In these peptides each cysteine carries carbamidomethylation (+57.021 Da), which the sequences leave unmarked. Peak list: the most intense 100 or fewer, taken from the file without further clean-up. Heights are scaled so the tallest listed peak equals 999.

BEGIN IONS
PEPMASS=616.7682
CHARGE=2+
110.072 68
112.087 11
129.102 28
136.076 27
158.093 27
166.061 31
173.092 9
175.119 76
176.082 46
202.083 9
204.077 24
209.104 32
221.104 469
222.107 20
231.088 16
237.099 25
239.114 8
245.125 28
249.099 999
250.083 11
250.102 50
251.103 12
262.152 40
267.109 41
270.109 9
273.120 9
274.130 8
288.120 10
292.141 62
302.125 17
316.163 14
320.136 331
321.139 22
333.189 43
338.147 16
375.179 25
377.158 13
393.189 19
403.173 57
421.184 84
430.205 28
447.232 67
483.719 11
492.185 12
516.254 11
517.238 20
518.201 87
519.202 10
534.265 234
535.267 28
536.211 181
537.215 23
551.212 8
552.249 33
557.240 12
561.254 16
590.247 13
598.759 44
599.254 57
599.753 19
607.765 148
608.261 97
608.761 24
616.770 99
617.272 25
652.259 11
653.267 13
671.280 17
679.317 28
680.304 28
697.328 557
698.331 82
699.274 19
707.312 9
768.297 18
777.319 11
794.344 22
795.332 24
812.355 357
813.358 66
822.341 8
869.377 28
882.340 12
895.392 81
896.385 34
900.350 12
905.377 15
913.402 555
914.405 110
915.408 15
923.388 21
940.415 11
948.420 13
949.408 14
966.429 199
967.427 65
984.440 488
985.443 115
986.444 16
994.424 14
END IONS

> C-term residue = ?
Arginine (R).

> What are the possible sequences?
(pyro)-EHATDYSNASR (secure, 99%)

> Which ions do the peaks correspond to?
249.099 (b2); 697.328 (y6); 913.402 (y8); 984.440 (y9); 221.104 (a2); 812.355 (y7); 320.136 (b3); 534.265 (y5); 966.429 (y9-H2O); 536.211 (b5); 607.765 (p-H2O++); 985.443 (y9 isotope); 914.405 (y8 isotope); 616.770 (p++); 608.261 (p-H2O++ isotope); 518.201 (b5-H2O); 421.184 (b4); 698.331 (y6 isotope); 895.392 (y8-H2O); 175.119 (y1); 110.072 (immonium H); 447.232 (y4); 813.358 (y7 isotope); 967.427 (y9-H2O isotope); 292.141 (a3); 403.173 (b4-H2O); 250.102 (b2 isotope); 333.189 (y3); 262.152 (y2); 896.385 (y8-H2O isotope); 552.249 (y10-H2O++); 209.104 (internal-HA); 245.125 (y2-NH3); 679.317 (y6-H2O); 680.304 (y6-NH3); 535.267 (y5 isotope); 430.205 (y4-NH3); 136.076 (immonium Y); 158.093 (y1-NH3); 617.272 (p++ isotope); 608.761 (p-H2O++ 2nd isotope); 795.332 (y7-NH3); 537.215 (b5 isotope); 794.344 (y7-H2O); 321.139 (b3 isotope); 222.107 (a2 isotope); 517.238 (y5-NH3); 393.189 (a4); 699.274 (b6); 768.297 (b7-H2O); 671.280 (a6); 302.125 (b3-H2O); 986.444 (y9 2nd isotope); 561.254 (y10++); 231.088 (b2-H2O); 915.408 (y8 2nd isotope); 316.163 (y3-NH3); 900.350 (b8); 251.103 (internal-YS); 882.340 (b8-H2O); 112.087 (immonium R-NH3); 516.254 (y5-H2O); 483.719 (y9-H2O++); 288.120 (internal-ATD); 519.202 (b5-H2O isotope); 273.120 (internal-SNA); 270.109 (internal-ATD-H2O); 202.083 (internal-SN); 173.092 (internal-AT)

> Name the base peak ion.
m/z 249.099, ion b2, the first 2 residues (EH), charge 1+.